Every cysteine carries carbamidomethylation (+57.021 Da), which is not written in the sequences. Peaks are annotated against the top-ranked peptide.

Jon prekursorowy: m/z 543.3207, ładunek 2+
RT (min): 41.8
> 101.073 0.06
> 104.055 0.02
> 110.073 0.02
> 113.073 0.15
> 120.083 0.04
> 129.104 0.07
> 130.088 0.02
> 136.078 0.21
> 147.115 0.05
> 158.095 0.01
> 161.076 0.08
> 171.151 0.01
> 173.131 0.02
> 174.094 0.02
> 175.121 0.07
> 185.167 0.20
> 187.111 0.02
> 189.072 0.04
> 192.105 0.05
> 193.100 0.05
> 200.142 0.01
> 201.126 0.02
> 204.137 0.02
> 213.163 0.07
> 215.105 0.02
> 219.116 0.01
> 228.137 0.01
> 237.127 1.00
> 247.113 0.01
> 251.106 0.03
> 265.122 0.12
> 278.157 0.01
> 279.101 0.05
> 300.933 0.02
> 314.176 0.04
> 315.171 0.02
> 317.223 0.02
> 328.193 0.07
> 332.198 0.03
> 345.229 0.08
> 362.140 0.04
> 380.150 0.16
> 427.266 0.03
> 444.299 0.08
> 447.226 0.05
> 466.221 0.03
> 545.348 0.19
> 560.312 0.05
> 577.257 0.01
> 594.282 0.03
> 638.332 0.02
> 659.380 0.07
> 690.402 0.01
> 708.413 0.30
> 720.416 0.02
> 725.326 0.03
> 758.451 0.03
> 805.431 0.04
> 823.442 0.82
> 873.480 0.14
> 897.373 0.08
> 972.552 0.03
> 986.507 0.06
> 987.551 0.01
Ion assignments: 147.115: y1 +K, 204.137: y2 +G, 332.198: y3 +Q, 447.226: y4 +D, 560.312: y5 +I, 659.380: y6 +V, 758.451: y7 +V, 873.480: y8 +D, 972.552: y9 +V, 213.163: b2 +IV, 328.193: b3 +D, 129.104: y1-H2O, 130.088: y1-NH3, 187.111: y2-NH3, 315.171: y3-NH3, 185.167: a2, 101.073: Imm-Q
Leading candidate: IVDVVIDQGK (confidence 99%)
Modifications: none
Precursor error: +12.9 ppm
Matched intensity: 19%
Bonds covered: 9 of 9
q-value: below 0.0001
Residues whose order the peaks leave open: none
Probable co-eluting peptide: TYDYTVGIR [z=2] - 175.121: y1, 265.122: b2, 345.229: y3, 380.150: b3, 444.299: y4, 545.348: y5, 708.413: y6, 823.442: y7, 986.507: y8

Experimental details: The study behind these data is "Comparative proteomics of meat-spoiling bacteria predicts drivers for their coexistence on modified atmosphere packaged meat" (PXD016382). Experimental condition: material: bacterial cells; medium: meat simulation medium; time: exponential growth phase. The protease used was trypsin. Acquisition: HCD on Q Exactive HF-X.